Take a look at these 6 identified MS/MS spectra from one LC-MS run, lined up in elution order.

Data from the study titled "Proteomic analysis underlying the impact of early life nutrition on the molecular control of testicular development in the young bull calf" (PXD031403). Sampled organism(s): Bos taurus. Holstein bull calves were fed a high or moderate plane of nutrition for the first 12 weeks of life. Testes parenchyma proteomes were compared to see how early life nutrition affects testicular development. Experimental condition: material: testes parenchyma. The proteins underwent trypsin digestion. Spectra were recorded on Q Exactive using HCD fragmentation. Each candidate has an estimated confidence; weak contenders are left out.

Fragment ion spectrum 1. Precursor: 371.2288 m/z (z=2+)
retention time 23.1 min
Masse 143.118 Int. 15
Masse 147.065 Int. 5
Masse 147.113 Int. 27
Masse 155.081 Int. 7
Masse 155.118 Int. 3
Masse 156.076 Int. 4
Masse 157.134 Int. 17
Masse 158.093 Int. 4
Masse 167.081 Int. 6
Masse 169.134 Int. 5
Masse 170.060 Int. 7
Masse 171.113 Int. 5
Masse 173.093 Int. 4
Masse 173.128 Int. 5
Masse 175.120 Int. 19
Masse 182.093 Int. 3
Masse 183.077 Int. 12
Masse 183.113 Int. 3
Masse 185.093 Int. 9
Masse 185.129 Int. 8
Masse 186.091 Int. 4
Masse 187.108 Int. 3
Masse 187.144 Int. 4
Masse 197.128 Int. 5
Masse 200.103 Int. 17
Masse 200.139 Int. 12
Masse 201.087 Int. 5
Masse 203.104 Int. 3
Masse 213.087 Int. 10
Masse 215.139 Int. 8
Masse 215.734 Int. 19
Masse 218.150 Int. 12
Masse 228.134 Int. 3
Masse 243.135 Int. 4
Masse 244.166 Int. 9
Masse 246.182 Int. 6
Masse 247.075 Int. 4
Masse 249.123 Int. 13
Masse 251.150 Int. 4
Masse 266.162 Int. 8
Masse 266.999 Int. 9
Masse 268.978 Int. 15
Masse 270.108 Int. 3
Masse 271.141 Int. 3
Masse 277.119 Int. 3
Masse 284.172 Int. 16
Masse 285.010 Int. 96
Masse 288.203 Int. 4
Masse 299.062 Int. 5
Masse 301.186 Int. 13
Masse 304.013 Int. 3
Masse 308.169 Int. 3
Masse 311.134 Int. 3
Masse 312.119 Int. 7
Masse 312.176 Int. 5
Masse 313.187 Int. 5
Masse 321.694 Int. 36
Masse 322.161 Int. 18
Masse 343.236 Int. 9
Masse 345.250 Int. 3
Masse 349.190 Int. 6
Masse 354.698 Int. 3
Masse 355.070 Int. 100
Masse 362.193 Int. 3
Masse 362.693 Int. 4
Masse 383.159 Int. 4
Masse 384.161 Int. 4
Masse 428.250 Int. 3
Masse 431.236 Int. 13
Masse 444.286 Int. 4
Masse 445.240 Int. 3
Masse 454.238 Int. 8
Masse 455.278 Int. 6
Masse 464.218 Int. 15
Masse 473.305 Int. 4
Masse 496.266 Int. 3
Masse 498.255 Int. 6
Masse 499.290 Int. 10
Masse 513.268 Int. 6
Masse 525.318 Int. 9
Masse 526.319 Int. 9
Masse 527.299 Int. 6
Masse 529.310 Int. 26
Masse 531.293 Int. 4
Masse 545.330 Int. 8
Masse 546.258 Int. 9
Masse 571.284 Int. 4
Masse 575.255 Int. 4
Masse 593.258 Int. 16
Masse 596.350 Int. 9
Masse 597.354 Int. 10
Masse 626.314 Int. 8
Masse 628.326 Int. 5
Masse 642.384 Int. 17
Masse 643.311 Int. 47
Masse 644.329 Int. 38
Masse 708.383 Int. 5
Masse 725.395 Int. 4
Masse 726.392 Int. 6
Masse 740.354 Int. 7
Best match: VPTTPVK (confidence 90%)
Modifications: none; Formula: C34H60N8O10; Mass error: -0.3 ppm; Backbone bonds with an ion: 6 of 6; Protein match: TBC1 domain family member 22A (TBC1D22A, A0A3Q1M7I1); Residues: 39-45; Measured neutral mass: 740.443 Da
Annotated peaks:
* 147.113 = y1
* 169.134 = a2
* 197.128 = b2
* 246.182 = y2
* 313.187 = y6-NH3^2
* 321.694 = y6^2
* 343.236 = y3
* 444.286 = y4
* 545.330 = y5
* 642.384 = y6
Probably mixed in: LAQAEAAGLHK (3+), giving b2 185.129, y2 284.172, b5 513.268, y5 525.318, y6 596.350, y7 725.395

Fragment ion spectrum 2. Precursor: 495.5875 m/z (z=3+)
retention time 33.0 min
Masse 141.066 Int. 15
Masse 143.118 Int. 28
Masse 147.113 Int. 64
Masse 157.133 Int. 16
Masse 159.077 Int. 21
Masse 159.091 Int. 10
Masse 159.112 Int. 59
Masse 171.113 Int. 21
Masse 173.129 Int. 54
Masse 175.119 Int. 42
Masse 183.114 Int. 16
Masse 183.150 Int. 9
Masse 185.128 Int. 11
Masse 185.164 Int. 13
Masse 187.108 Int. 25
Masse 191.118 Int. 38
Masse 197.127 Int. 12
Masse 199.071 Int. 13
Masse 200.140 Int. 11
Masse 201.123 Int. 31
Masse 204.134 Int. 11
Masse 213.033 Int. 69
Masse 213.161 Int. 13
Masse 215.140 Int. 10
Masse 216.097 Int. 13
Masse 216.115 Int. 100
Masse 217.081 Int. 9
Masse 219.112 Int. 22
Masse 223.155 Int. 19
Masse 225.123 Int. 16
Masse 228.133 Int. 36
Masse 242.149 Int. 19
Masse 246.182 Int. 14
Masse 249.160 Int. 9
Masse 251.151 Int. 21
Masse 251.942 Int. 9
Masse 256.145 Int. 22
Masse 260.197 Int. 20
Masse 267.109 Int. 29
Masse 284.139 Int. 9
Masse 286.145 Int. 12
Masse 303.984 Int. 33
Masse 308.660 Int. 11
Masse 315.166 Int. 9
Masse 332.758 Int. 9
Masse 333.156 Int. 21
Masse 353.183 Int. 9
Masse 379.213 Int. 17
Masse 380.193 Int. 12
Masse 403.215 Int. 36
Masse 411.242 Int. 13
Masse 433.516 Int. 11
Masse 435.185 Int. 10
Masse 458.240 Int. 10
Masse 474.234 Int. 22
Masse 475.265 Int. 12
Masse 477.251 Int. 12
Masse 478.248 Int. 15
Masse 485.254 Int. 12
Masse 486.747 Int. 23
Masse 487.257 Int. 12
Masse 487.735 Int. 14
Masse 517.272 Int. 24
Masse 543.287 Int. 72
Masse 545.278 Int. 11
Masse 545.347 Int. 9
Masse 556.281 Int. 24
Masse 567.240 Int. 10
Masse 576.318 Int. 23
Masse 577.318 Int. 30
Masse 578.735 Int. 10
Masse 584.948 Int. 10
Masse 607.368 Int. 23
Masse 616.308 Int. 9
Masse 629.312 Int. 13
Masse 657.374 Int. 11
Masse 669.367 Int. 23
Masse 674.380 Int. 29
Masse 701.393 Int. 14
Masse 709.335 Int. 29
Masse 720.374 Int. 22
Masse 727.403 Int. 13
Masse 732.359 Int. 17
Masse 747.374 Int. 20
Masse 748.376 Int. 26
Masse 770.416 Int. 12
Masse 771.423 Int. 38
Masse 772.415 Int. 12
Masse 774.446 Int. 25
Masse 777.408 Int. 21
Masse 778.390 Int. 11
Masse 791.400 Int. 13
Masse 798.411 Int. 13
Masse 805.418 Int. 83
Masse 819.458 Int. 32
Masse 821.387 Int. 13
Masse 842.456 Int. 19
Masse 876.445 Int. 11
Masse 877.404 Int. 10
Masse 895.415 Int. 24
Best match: VQLQM[Oxidation]AELANSHK (confidence 90%)
Modifications: oxidation on M5; Formula: C62H105N19O21S; Mass error: -3.1 ppm; Backbone bonds with an ion: 7 of 12; Protein match: Rab GTPase-binding effector protein 2 (RABEP2, A4FUG8); Residues: 357-369; Measured neutral mass: 1483.741 Da
Annotated peaks:
* 147.113 = y1
* 200.140 = a2
* 228.133 = b2
* 485.254 = y4
* 556.281 = y5
* 616.308 = b5
* 629.312 = y11^2
* 669.367 = y6
* 798.411 = y7

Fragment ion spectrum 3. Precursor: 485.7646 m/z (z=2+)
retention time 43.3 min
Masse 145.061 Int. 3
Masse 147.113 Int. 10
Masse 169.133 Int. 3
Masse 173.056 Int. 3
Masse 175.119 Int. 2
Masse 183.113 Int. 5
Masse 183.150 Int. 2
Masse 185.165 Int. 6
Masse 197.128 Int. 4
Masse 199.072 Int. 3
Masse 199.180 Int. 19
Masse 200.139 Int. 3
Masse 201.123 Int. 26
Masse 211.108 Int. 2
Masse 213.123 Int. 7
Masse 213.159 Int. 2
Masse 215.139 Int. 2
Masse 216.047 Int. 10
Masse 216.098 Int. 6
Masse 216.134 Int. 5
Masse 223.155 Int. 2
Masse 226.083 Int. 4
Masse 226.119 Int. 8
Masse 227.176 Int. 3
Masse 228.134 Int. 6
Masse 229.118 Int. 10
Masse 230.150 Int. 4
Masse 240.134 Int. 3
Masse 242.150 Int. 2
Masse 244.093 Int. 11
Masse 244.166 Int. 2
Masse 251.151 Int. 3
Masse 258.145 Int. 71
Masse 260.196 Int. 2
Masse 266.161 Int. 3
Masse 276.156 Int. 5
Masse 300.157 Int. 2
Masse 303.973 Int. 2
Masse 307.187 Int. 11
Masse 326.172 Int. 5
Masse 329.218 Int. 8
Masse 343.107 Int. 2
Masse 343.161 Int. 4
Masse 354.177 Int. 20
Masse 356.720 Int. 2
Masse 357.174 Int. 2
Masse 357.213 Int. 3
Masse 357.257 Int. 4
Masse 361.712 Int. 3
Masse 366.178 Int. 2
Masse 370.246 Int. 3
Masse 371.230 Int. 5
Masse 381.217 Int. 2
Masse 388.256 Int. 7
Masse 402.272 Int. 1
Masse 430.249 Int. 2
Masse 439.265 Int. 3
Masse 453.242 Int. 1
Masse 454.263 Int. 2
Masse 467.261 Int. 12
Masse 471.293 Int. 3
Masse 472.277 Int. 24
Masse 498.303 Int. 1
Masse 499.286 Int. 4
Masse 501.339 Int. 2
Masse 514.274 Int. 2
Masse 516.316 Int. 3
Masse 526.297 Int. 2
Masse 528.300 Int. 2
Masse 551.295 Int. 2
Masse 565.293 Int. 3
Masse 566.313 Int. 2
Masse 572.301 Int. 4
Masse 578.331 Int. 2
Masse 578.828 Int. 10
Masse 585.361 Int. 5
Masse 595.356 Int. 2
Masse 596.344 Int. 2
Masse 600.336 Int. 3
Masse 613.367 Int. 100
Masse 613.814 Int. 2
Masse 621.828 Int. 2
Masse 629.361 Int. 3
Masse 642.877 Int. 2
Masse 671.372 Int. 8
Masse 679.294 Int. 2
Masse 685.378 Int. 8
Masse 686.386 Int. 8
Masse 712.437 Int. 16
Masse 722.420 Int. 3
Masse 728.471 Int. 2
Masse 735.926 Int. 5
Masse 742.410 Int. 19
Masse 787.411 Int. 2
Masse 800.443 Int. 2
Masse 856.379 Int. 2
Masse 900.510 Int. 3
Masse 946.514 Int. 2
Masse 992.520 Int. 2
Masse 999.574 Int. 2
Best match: DLAAENPIK (confidence 90%)
Modifications: none; Formula: C42H71N11O15; Mass error: +1.6 ppm; Backbone bonds with an ion: 6 of 8; Protein match: Mitochondrial chaperone BCS1 (BCS1L, Q5E9H5); Residues: 292-300; Measured neutral mass: 969.515 Da
Annotated peaks:
* 147.113 = y1
* 201.123 = a2
* 211.108 = b2-H2O
* 229.118 = b2
* 260.196 = y2
* 300.157 = b3
* 454.263 = y4-NH3
* 471.293 = y4
* 600.336 = y5
* 671.372 = y6
* 742.410 = y7

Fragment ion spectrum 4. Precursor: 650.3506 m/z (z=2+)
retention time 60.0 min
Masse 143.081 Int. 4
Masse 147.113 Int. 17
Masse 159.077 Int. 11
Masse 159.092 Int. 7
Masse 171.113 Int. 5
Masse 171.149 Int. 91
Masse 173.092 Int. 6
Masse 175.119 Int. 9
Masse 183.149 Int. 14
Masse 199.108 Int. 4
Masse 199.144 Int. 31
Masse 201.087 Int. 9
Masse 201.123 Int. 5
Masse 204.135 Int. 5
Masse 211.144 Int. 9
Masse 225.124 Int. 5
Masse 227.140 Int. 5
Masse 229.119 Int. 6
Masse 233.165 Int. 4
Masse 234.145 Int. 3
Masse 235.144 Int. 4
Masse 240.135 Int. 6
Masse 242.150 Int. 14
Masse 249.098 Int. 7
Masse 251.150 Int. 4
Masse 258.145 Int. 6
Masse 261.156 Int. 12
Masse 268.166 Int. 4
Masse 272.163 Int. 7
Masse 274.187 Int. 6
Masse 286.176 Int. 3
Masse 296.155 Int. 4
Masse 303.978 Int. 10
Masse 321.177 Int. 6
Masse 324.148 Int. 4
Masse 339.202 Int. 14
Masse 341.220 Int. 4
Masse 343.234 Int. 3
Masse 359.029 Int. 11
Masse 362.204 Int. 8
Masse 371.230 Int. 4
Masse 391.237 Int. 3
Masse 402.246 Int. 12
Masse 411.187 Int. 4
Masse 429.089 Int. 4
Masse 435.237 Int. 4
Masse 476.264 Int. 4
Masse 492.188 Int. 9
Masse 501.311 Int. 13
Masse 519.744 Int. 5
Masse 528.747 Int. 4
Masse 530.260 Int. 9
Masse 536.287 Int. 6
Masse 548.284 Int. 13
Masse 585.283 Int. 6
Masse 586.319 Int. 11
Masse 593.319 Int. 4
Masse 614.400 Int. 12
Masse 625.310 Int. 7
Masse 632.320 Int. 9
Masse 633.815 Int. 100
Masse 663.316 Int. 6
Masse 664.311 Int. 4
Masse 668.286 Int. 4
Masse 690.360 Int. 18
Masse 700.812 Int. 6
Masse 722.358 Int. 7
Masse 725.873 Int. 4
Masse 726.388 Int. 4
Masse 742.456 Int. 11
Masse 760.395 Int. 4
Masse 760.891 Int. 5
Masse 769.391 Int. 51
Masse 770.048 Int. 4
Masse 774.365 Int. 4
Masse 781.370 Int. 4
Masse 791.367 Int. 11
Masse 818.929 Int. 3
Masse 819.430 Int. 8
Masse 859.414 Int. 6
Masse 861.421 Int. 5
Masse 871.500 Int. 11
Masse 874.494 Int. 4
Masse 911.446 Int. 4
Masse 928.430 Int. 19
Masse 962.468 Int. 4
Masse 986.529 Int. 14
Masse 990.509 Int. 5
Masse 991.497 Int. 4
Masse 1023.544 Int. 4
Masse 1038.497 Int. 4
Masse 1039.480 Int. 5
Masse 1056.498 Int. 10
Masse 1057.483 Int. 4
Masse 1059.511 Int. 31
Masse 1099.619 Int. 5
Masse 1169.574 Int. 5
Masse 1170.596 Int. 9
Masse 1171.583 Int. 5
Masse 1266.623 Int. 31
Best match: EALDEQLVQVR (confidence 90%)
Modifications: none; Formula: C55H94N16O20; Mass error: +2.8 ppm; Backbone bonds with an ion: 9 of 10; Protein match: Janus kinase and microtubule-interacting protein 1 (JAKMIP1, A6QR54); Residues: 241-251; Measured neutral mass: 1298.687 Da
Annotated peaks:
* 173.092 = a2
* 175.119 = y1
* 201.087 = b2
* 274.187 = y2
* 286.176 = a3
* 402.246 = y3
* 411.187 = b4-H2O
* 501.311 = y4
* 614.400 = y5
* 668.286 = b6-H2O
* 742.456 = y6
* 781.370 = b7-H2O
* 871.500 = y7
* 986.529 = y8
* 1099.619 = y9

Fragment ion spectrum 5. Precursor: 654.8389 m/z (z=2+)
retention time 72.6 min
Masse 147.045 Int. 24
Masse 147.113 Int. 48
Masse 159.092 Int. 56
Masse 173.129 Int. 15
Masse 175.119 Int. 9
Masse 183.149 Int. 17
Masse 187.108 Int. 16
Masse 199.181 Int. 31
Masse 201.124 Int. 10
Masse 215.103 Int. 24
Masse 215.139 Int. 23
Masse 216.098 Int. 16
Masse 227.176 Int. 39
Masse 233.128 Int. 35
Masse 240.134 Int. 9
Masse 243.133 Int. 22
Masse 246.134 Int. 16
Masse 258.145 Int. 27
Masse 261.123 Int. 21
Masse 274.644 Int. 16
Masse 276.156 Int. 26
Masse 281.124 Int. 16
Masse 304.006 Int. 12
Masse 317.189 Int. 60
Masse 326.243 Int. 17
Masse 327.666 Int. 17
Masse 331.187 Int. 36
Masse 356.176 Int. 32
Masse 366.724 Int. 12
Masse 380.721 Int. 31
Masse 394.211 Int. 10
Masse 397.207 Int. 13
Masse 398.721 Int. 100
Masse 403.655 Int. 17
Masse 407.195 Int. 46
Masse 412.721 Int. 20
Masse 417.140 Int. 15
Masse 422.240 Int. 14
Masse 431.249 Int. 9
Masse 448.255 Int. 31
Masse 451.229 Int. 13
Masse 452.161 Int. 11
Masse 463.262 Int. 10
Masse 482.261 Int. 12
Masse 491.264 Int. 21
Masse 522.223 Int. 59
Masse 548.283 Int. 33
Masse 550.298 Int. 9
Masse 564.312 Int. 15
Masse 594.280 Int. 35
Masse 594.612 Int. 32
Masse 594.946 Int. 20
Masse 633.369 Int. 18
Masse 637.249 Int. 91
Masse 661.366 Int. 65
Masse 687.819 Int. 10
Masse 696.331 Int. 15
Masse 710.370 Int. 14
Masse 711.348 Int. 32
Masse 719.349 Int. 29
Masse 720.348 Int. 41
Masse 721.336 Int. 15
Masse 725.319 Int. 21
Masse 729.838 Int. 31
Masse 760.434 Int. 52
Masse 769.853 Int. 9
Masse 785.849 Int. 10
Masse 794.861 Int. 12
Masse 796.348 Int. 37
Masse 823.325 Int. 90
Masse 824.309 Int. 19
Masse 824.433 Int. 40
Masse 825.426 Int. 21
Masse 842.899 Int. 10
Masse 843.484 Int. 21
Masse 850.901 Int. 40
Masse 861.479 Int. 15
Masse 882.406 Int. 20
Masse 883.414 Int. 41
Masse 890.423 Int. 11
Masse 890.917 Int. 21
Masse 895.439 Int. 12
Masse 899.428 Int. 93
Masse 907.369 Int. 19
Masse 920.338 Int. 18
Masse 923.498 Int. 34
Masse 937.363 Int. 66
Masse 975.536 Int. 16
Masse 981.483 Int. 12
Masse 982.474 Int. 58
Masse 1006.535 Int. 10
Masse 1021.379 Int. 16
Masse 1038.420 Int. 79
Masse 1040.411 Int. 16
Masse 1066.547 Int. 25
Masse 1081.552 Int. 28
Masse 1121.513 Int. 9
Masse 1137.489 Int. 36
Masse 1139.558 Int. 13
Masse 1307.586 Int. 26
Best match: IEENLDIFTSK (confidence 90%)
Modifications: none; Formula: C58H93N13O21; Mass error: +1.8 ppm; Backbone bonds with an ion: 4 of 10; Protein match: Aftiphilin (AFTPH, E1BE06); Residues: 350-360; Measured neutral mass: 1307.663 Da
Annotated peaks:
* 147.113 = y1
* 215.139 = a2
* 243.133 = b2
* 482.261 = y4
* 710.370 = y6
* 1066.547 = y9
Probably mixed in: YPIEHGIITNWDDMEK (3+), giving b2 261.123, y2 276.156, y3 407.195, y4 522.223, y5 637.249, y6 823.325, b8 923.498, y8 1038.420

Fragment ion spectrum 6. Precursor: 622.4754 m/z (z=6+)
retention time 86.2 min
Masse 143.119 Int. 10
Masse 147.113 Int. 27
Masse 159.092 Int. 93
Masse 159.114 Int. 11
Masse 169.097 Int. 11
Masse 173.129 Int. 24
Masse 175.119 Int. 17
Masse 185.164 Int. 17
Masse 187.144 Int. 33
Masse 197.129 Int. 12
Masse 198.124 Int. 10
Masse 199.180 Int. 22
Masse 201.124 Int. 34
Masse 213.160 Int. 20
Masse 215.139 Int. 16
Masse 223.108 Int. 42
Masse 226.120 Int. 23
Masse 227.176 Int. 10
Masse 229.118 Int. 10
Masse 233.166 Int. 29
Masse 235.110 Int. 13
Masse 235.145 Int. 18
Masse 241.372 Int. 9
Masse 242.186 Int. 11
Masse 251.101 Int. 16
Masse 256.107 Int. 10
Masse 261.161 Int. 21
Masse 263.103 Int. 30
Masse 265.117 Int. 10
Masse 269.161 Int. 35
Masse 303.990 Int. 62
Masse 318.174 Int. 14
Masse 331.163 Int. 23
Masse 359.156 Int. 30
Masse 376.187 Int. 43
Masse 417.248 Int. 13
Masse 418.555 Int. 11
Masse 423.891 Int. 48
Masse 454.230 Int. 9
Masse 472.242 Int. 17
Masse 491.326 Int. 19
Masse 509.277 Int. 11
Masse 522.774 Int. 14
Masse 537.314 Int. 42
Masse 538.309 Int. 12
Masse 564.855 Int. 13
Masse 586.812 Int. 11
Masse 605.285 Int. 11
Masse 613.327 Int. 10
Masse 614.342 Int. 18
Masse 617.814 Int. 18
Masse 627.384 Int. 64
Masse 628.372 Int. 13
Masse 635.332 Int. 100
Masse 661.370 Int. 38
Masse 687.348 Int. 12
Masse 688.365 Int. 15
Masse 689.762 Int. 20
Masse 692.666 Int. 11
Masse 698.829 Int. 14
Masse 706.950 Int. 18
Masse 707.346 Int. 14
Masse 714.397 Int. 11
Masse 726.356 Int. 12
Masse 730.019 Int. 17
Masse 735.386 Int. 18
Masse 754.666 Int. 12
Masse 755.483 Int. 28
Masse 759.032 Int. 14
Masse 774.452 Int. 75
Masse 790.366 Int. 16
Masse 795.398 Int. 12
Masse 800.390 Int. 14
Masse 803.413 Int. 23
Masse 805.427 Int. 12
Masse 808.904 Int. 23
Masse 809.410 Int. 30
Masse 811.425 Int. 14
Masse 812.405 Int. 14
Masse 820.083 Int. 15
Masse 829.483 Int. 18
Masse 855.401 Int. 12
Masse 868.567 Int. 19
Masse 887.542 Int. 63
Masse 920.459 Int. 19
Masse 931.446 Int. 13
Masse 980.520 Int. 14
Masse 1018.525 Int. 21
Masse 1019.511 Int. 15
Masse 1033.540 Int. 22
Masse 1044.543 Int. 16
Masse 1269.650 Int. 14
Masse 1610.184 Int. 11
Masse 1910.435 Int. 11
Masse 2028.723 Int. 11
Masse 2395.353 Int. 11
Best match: VTLFLHNNEVYHEPHIDESWPQLQDHFSAVK (confidence 90%)
Modifications: none; Formula: C171H245N45O50; Mass error: +2.0 ppm; Backbone bonds with an ion: 11 of 30; Protein match: procollagen-lysine 5-dioxygenase (PLOD3, F1MET0); Residues: 341-371; Measured neutral mass: 3728.809 Da
Annotated peaks:
* 147.113 = y1
* 159.092 = immonium W
* 159.114 = y3^2
* 173.129 = a2
* 201.124 = b2
* 423.891 = y11^3
* 522.774 = y9^2
* 586.812 = y10^2
* 635.332 = y11^2
* 688.365 = y6
* 730.019 = b18^3
* 759.032 = b19^3
* 790.366 = b13-NH3^2
* 803.413 = y7
* 931.446 = y8
* 1044.543 = y9
* 1269.650 = y11
Probably mixed in: GSDVIIMLVGNK (2+), giving b4 359.156, y4 417.248, b5 472.242, y6 661.370, y7 774.452, y8 887.542